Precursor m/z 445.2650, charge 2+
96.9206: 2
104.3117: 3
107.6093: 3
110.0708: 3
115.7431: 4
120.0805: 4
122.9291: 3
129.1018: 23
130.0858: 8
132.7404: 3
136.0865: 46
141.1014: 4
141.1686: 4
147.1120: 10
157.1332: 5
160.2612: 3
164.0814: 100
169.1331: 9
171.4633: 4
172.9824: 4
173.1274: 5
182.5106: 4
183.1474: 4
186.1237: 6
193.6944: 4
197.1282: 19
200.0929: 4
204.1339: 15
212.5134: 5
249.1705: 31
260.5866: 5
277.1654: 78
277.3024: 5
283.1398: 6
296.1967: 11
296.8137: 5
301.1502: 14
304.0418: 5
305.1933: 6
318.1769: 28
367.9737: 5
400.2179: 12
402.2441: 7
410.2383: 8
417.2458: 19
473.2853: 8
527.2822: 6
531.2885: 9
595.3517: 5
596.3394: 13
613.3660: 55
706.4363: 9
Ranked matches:
1. [Delta:H(2)C(2)]-HLPVVNGK 0.90
PTMs: an acetaldehyde adduct on the N-terminus
Intensity explained: 78%
Precursor neutral mass: 888.515 Da
Matched peaks: 110.0708 (imm(H)) | 129.1018 (y1-H2O+) | 130.0858 (y1-NH3+) | 136.0865 (a1+) | 147.1120 (y1+) | 164.0814 (b1+) | 169.1331 (internal PV-CO) | 186.1237 (y2-H2O+) | 197.1282 (internal PV) | 204.1339 (y2+) | 249.1705 (a2+) | 277.1654 (b2+) | 296.1967 (internal PVV) | 301.1502 (y3-NH3+) | 318.1769 (y3+) | 400.2179 (y4-NH3+) | 410.2383 (internal PVVN) | 417.2458 (y4+) | 473.2853 (b4+) | 596.3394 (y6-NH3+) | 613.3660 (y6+)

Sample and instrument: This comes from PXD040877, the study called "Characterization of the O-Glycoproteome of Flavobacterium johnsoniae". The sample is from Flavobacterium johnsoniae UW101. Sample details: strain: UW101; extract: SDS-PAGE gel bands, trypsin digest. The peptides come from proteins digested with trypsin. The measurements were made on Orbitrap Fusion Lumos.